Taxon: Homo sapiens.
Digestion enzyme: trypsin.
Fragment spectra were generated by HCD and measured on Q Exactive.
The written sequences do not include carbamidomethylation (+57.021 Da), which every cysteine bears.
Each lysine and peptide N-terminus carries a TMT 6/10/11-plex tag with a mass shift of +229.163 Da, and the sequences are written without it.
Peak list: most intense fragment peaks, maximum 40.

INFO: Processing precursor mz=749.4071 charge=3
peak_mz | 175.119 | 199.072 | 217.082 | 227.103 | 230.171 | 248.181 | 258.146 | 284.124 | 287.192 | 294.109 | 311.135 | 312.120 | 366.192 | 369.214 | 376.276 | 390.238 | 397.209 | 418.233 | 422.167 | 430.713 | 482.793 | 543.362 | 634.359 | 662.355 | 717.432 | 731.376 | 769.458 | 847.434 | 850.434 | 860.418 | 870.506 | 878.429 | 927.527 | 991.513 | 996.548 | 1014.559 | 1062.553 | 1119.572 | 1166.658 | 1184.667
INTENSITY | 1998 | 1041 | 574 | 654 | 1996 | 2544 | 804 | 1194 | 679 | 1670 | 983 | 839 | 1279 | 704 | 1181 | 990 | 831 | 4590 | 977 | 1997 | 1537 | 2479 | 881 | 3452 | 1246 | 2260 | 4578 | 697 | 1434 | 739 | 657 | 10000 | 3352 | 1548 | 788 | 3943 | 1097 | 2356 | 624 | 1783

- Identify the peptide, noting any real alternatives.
  GMPFSELAGLSGTPEGLVVR [99%]

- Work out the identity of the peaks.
  878.429 is b6 | 418.233 is b2 | 769.458 is y7 | 1014.559 is y10 | 662.355 is b4 | 927.527 is y9 | 543.362 is y5 | 1119.572 is b9 | 731.376 is b5-H2O | 175.119 is y1 | 230.171 is whole tag | 1184.667 is y12 | 991.513 is b7 | 850.434 is a6 | 284.124 is internal-PEG | 1062.553 is b8 | 199.072 is internal-SE-H2O | 390.238 is a2 | 634.359 is a4 | 397.209 is internal-PEGL | 258.146 is internal-GLS | 996.548 is y10-H2O | 860.418 is b6-H2O | 287.192 is b1 | 870.506 is y8 | 227.103 is internal-PE | 1166.658 is y12-H2O | 217.082 is internal-SE

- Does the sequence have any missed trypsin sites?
  No missed cleavages.